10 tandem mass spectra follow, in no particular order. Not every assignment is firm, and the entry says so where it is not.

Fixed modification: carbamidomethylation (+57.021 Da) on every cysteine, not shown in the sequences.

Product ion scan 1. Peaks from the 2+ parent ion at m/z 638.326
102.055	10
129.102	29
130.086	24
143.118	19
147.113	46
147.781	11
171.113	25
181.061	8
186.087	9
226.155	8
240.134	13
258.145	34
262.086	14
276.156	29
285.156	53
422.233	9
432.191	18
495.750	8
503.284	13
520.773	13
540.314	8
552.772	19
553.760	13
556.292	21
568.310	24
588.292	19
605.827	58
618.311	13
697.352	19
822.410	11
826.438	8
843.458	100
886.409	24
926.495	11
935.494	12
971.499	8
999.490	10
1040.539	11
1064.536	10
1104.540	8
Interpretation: VANM(ox)PKDNIEK via the M+1 peak
ID confidence: 99%
Peaks accounted for: 102.06 is imm. E, 129.10 is y1-H2O, 130.09 is y1-NH3, 143.12 is a2, 147.11 is y1, 171.11 is b2, 186.09 is internal-AN, 226.16 is internal-PK, 258.15 is y2-H2O, 262.09 is internal-NM(ox), 276.16 is y2, 285.16 is b3, 422.23 is y7(2+), 432.19 is b4, 495.75 is y8(2+), 503.28 is y4, 520.77 is y9-CH4SO(2+), 552.77 is y9(2+), 556.29 is y10-CH4SO(2+), 568.31 is internal-PKDNI, 588.29 is y10(2+), 605.83 is precursor-CH4SO(2+), 618.31 is y5, 697.35 is internal-PKDNIE, 822.41 is b8-CH4SO, 826.44 is y7-NH3, 843.46 is y7, 886.41 is b8, 926.50 is y8-CH4SO, 935.49 is b9-CH4SO, 971.50 is a9, 999.49 is b9, 1040.54 is y9-CH4SO, 1064.54 is b10-CH4SO, 1104.54 is y9

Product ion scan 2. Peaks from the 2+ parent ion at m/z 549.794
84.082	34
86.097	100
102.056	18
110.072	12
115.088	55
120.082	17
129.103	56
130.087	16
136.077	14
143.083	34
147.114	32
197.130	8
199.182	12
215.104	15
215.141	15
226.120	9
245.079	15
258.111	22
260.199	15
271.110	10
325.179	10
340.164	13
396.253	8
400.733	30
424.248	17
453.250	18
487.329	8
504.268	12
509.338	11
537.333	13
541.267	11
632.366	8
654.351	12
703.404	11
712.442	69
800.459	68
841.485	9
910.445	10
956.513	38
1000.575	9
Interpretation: (ac)-VDEPQNLIK via the M+1 peak
ID confidence: 90%
Peaks accounted for: 84.08 is imm. K-NH3, 86.10 is imm. L/I, 102.06 is imm. E, 129.10 is y1-H2O, 130.09 is y1-NH3, 147.11 is y1, 260.20 is y2, 340.16 is internal-PQN, 453.25 is internal-PQNL, 487.33 is y4, 712.44 is y6, 841.49 is y7, 956.51 is y8

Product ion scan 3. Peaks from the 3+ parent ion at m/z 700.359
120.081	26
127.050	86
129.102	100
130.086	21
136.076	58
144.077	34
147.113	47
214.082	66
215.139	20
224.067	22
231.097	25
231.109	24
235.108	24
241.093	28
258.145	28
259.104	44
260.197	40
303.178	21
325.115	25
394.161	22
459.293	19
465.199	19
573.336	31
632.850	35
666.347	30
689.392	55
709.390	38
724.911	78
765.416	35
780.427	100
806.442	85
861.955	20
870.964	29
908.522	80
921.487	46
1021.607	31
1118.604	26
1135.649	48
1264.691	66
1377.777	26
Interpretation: no reliable match

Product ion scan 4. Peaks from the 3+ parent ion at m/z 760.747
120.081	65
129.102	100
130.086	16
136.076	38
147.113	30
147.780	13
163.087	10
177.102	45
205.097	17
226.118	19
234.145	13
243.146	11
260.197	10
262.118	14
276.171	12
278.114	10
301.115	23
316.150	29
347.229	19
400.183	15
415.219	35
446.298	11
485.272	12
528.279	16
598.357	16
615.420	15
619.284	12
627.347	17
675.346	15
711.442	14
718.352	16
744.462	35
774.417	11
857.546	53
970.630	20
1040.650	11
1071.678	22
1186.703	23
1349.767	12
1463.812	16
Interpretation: (ac)-FKDGQ(deam)VVNYDTLLENKLIK
ID confidence: 60%
Could also be: (ac)-FKDGQVVNYDTLLENKLIK via the M+1 peak (confidence 30%)
Peaks accounted for for the first candidate: 120.08 is imm. F, 129.10 is y1-H2O, 130.09 is y1-NH3, 136.08 is imm. Y, 147.11 is y1, 243.15 is internal-NK, 260.20 is y2, 278.11 is internal-NY, 485.27 is internal-LENK, 615.42 is y5, 744.46 is y6, 857.55 is y7, 970.63 is y8, 1071.68 is y9, 1186.70 is y10, 1349.77 is y11, 1463.81 is y12

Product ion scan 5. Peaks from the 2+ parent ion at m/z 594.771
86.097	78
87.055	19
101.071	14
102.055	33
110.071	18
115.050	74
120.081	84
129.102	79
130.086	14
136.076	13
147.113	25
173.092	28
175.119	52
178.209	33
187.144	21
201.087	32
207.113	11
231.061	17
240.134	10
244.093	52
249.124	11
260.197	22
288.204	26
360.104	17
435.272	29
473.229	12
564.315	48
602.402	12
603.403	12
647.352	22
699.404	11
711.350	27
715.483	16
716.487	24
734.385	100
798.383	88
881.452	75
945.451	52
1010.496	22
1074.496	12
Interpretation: (ac)-AEFSM(ox)EFLR via the M+1 peak
ID confidence: 90%
Peaks accounted for: 86.10 is imm. L/I, 102.06 is imm. E, 120.08 is imm. F, 175.12 is y1, 288.20 is y2, 435.27 is y3, 473.23 is y7(2+), 564.32 is y4, 647.35 is y5-CH4SO, 711.35 is y5, 734.39 is y6-CH4SO, 798.38 is y6, 881.45 is y7-CH4SO, 945.45 is y7, 1010.50 is y8-CH4SO, 1074.50 is y8

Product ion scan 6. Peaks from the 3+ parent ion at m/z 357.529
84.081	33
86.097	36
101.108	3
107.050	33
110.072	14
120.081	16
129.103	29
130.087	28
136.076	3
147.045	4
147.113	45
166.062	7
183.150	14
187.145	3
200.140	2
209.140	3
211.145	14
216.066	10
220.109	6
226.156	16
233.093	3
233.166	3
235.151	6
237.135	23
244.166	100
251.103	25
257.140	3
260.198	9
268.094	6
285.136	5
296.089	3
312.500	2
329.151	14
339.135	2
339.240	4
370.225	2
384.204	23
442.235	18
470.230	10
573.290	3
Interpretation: none found

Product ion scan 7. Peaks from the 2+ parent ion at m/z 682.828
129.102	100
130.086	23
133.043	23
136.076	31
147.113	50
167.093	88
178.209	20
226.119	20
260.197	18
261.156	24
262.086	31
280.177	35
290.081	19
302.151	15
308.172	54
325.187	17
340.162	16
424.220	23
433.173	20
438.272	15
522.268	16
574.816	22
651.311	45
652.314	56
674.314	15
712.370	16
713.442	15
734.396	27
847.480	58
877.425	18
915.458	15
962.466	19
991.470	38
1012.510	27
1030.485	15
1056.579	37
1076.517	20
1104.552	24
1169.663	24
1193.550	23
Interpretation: not identified

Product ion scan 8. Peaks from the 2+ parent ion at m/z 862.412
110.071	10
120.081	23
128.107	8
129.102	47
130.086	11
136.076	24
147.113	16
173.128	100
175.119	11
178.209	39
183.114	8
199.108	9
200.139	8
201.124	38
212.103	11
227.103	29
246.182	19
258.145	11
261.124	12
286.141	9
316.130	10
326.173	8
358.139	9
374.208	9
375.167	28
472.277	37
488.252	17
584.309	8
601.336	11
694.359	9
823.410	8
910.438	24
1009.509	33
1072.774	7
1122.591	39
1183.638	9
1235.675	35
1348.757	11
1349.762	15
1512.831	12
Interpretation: (ac)-AFNIIDFFLMS(ph)KR
ID confidence: 90%
Peaks accounted for: 120.08 is imm. F, 175.12 is y1, 261.12 is b2, 358.14 is b3-NH3, 375.17 is b3, 488.25 is b4, 584.31 is b5-NH3, 601.34 is b5

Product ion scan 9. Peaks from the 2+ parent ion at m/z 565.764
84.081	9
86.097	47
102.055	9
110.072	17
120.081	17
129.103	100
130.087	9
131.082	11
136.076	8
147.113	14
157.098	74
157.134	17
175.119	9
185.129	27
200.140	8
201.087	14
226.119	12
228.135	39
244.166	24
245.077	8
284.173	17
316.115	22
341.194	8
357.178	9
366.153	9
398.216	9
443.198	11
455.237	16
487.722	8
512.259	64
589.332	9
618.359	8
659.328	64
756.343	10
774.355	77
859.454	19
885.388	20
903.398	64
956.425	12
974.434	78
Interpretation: (ac)-LAEDFGGGGHK via the M+1 peak
ID confidence: 90%
Peaks accounted for: 84.08 is imm. K-NH3, 86.10 is imm. L/I, 102.06 is imm. E, 110.07 is imm. H, 120.08 is imm. F, 129.10 is y1-H2O, 130.09 is y1-NH3, 147.11 is y1, 201.09 is internal-AE, 245.08 is internal-ED, 284.17 is y2, 316.12 is internal-AED, 341.19 is y3, 398.22 is y4, 443.20 is y9-H2O(2+), 455.24 is y5, 487.72 is y10(2+), 512.26 is y6, 659.33 is y7, 756.34 is y8-H2O, 774.36 is y8, 885.39 is y9-H2O, 903.40 is y9, 956.43 is y10-H2O, 974.43 is y10

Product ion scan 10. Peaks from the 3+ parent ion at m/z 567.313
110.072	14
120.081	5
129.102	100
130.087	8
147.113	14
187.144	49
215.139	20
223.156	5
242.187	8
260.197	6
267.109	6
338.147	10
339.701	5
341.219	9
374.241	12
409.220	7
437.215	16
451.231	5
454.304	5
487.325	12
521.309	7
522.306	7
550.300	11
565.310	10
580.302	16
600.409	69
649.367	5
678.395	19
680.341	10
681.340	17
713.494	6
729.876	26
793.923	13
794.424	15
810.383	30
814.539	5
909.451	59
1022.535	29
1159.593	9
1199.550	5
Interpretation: IKVAEHIVECFGGIK
ID confidence: 99%
Peaks accounted for: 110.07 is imm. H, 120.08 is imm. F, 129.10 is y1-H2O, 130.09 is y1-NH3, 147.11 is y1, 242.19 is b2, 260.20 is y2, 267.11 is internal-EH, 338.15 is internal-AEH, 339.70 is b6(2+), 374.24 is y4, 437.22 is internal-VAEH, 451.23 is internal-AEHI, 521.31 is y5, 580.30 is y10(2+), 678.40 is b6, 680.34 is y12(2+), 681.34 is y6, 729.88 is y13(2+), 793.92 is y14(2+), 794.42 is y14(2+) 13C, 810.38 is y7, 909.45 is y8, 1022.54 is y9, 1159.59 is y10

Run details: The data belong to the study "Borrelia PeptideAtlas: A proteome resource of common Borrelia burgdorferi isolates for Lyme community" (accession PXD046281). Source organism: Borreliella burgdorferi.